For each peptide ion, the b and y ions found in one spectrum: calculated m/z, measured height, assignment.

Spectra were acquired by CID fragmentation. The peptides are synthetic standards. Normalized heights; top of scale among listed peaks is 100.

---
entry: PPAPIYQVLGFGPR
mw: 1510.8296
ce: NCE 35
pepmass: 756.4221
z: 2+
data:
  266.15: 14  # b3
  272.17: 1  # y2
  329.19: 6  # y3
  363.20: 3  # b4
  373.22: 2  # y7 2+
  476.29: 14  # b5
  518.78: 3  # y9 2+
  533.28: 28  # y5
  575.32: 2  # y10 2+
  623.85: 56  # y11 2+
  639.35: 10  # b6
  646.37: 22  # y6
  659.37: 15  # y12 2+
  707.90: 22  # y13 2+
  745.44: 23  # y7
  767.41: 2  # b7
  866.48: 8  # b8
  873.49: 28  # y8
  979.56: 11  # b9
  1036.58: 53  # b10
  1149.64: 9  # y10
  1183.65: 3  # b11
  1240.67: 2  # b12
  1246.69: 100  # y11
  1317.73: 25  # y12
  1414.78: 16  # y13

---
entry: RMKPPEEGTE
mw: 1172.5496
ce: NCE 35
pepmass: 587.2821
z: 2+
data:
  249.11: 8  # y2
  288.15: 11  # b2
  306.13: 2  # y3
  370.20: 6  # b6 2+
  416.24: 91  # b3
  435.17: 50  # y4
  463.23: 13  # b8 2+
  509.23: 4  # y9 2+
  513.76: 71  # b9 2+
  564.21: 8  # y5
  610.35: 4  # b5
  661.27: 11  # y6
  739.39: 27  # b6
  758.32: 100  # y7
  868.43: 13  # b7
  886.42: 5  # y8
  925.46: 7  # b8
  1017.46: 4  # y9
  1026.50: 1  # b9

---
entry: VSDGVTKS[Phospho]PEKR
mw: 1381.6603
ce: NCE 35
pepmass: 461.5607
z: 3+
data:
  175.12: 4  # y1
  187.11: 22  # b2
  265.16: 9  # y4 2+
  302.13: 4  # b3
  303.21: 13  # y2
  359.16: 4  # b4
  412.70: 13  # y6 2+
  432.26: 9  # y3
  512.76: 4  # y8 2+
  529.31: 9  # y4
  540.73: 43  # b10 2+
  559.27: 4  # b6
  598.79: 100  # y10 2+
  642.30: 100  # y11 2+

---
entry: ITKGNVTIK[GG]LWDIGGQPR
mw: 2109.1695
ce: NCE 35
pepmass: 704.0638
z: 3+
data:
  215.14: 3  # b2
  229.13: 2  # y4 2+
  257.65: 1  # b5 2+
  272.17: 12  # y2
  314.18: 4  # y6 2+
  343.23: 3  # b3
  357.71: 9  # b7 2+
  371.70: 2  # y7 2+
  400.26: 6  # b4
  414.25: 2  # b8 2+
  457.25: 23  # y4
  464.74: 6  # y8 2+
  514.30: 65  # b5
  521.28: 5  # y9 2+
  535.32: 12  # b9 2+
  591.86: 23  # b10 2+
  613.37: 28  # b6
  627.36: 55  # y6
  642.35: 29  # y10 2+
  684.90: 74  # b11 2+
  714.41: 8  # b7
  742.38: 100  # y7
  749.41: 11  # y12 2+
  798.96: 39  # b13 2+
  827.50: 53  # b8
  855.98: 11  # b15 2+
  884.48: 28  # y15 2+
  920.01: 19  # b16 2+
  928.46: 50  # y8
  948.53: 43  # y16 2+
  968.54: 5  # b17 2+
  999.05: 4  # y17 2+
  1041.55: 17  # y9
  1069.64: 6  # b9
  1182.72: 6  # b10
  1283.69: 3  # y10

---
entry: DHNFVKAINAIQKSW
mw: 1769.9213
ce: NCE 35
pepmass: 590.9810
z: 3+
data:
  205.10: 14  # y1
  253.09: 27  # b2
  257.61: 3  # b4 2+
  274.64: 2  # y4 2+
  292.13: 14  # y2
  331.19: 2  # y5 2+
  367.14: 7  # b3
  371.19: 2  # b6 2+
  406.71: 5  # b7 2+
  420.22: 10  # y3
  423.73: 2  # y7 2+
  463.25: 14  # b8 2+
  480.27: 4  # y8 2+
  514.20: 13  # b4
  515.79: 5  # y9 2+
  520.27: 5  # b9 2+
  548.28: 22  # y4
  555.79: 13  # b10 2+
  579.84: 24  # y10 2+
  612.33: 7  # b11 2+
  613.27: 20  # b5
  629.37: 15  # y11 2+
  661.37: 22  # y5
  676.36: 18  # b12 2+
  702.90: 31  # y12 2+
  732.40: 21  # y6
  740.41: 27  # b13 2+
  741.37: 13  # b6
  759.92: 100  # y13 2+
  783.92: 49  # b14 2+
  812.40: 6  # b7
  828.45: 3  # y14 2+
  846.45: 23  # y7
  925.49: 5  # b8
  959.53: 4  # y8
  1030.57: 4  # y9
  1110.57: 2  # b10
  1223.65: 3  # b11
  1351.71: 1  # b12